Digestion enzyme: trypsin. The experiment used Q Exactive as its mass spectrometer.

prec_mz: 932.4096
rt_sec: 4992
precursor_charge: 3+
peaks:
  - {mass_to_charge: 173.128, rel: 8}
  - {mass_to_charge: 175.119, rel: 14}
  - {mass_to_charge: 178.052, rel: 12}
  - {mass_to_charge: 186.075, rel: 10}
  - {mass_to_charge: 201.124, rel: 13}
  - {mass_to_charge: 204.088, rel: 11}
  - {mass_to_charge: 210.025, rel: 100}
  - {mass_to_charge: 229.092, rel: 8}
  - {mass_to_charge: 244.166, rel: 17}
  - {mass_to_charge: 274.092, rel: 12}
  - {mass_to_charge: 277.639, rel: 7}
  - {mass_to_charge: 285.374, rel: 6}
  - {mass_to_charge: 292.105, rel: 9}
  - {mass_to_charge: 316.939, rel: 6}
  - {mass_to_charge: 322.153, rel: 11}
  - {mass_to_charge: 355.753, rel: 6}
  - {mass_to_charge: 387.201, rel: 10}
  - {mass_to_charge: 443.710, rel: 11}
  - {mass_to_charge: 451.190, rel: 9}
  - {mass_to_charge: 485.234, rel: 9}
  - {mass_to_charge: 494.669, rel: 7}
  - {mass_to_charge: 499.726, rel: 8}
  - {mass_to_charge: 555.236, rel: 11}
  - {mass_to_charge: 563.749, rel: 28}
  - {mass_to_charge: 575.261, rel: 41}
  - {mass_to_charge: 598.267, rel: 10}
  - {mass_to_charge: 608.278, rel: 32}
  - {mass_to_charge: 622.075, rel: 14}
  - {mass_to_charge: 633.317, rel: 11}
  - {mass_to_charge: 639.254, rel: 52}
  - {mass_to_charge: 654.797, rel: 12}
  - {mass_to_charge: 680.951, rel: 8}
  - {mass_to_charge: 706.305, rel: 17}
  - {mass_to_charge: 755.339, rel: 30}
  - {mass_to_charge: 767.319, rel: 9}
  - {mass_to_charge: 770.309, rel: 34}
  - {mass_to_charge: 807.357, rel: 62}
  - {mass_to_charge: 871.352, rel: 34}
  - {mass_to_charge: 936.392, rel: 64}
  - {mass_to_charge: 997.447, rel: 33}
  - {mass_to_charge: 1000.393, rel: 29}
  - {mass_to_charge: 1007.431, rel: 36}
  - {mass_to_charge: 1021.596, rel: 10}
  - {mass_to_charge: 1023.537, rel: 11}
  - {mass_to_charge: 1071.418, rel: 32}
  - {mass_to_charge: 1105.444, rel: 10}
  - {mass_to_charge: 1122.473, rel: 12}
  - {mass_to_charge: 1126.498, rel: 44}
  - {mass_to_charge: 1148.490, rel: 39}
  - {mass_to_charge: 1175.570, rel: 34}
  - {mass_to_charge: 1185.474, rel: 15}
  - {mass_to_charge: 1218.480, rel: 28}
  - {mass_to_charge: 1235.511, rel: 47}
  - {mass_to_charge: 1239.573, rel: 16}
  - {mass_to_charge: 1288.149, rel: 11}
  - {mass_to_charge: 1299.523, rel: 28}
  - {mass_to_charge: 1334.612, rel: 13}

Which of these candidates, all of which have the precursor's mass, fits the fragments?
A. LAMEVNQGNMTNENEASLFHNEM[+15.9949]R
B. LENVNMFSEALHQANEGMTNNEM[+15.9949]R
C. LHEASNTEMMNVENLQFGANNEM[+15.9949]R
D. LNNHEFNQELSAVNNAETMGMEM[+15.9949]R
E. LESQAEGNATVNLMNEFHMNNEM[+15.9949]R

D
Matched b and y ions per candidate: 4 for A, 3 for B, 4 for C, 16 for D and 3 for E.

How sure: fairly high
Close rivals: LNNHEFNQELSAVNNAETMGM[+15.9949]EMR (very low)
Interpreted peaks for the leading candidate: 175.12 y1+; 322.15 y2+; 387.20 y3-CH4SO+; 451.19 y3+; 485.23 int. NQEL; 555.24 b9-NH3++; 563.75 b9++; 575.26 y5-CH4SO+; 608.28 b5+; 639.25 y5+; 654.80 b11-H2O++; 706.31 y6-CH4SO+; 755.34 b6+; 770.31 y6+; 871.35 y7+; 936.39 y8-CH4SO+; 997.45 b8+; 1000.39 y8+; 1007.43 y9-CH4SO+; 1071.42 y9+; 1126.50 b9+; 1185.47 y10+; 1235.51 y11-CH4SO+; 1239.57 b10+; 1299.52 y11+